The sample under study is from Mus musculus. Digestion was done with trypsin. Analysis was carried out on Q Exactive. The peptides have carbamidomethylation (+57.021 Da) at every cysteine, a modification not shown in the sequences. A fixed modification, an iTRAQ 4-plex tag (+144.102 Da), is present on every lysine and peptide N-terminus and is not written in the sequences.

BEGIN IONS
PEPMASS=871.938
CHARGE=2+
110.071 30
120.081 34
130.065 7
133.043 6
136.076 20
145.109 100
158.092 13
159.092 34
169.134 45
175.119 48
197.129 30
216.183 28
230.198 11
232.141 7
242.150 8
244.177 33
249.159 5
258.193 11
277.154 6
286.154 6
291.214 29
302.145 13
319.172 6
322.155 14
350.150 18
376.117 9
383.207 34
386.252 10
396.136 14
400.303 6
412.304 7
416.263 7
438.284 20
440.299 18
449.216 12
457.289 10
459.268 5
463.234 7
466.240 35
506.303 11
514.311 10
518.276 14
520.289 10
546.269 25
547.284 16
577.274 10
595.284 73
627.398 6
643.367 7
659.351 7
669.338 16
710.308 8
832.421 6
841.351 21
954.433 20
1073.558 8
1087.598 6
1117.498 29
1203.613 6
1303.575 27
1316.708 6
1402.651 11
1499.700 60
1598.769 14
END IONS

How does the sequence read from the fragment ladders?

Precursor at m/z 871.938 and 2+, hence neutral mass 1741.861 Da.

Series: y; read from: C-terminus; start: water plus a proton (19.018):
y1 175.119: +156.101 = R
y3 319.172: +144.053 = a mass that would fit G + S
y4 466.240: +147.068 = F
y5 595.284: +129.044 = E
y6 710.308: +115.024 = D
y7 841.351: +131.043 = M
y8 954.433: +113.082 = L/I
y9 1117.498: +163.065 = Y
y10 1303.575: +186.077 = W
y11 1402.651: +99.076 = V
y12 1499.700: +97.049 = P
Subtracting the last y ion from MH+: 243.17 = V with the terminal +144.10

b ladder, read from the N-terminal end, beginning with a proton (1.007):
b1 244.177: +243.170 = V with the terminal +144.10
b3 440.299: +196.122 = a mass that would fit P + V

That gives VPVWYLMDEF[144.053]R; these steps do not settle the rest. L is written for L/I.

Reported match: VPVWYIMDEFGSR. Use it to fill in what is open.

GS accounts for the 144.053 gap (calc. 144.053).
Total: 1741.862 Da calculated, 1741.861 Da from the precursor.

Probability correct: 99%
Labelled peaks:
  145.109 whole tag
  595.284 y5
  1499.700 y12
  175.119 y1
  169.134 int PV-CO
  466.240 y4
  159.092 W immonium
  120.081 F immonium
  383.207 int PVW
  244.177 b1
  197.129 int PV
  1117.498 y9
  216.183 a1
  1303.575 y10
  546.269 int PVWY
  841.351 y7
  954.433 y8
  136.076 Y immonium
  350.150 int WY
  440.299 b3
  322.155 int WY-CO
  302.145 y3-NH3
  158.092 y1-NH3
  449.216 y4-NH3
  1402.651 y11
  577.274 y5-H2O
  376.117 int MDE
  710.308 y6
  463.234 int WYI
  659.351 int PVWYI
  412.304 a3
  286.154 int VW
  277.154 int YI
  319.172 y3
  249.159 int YI-CO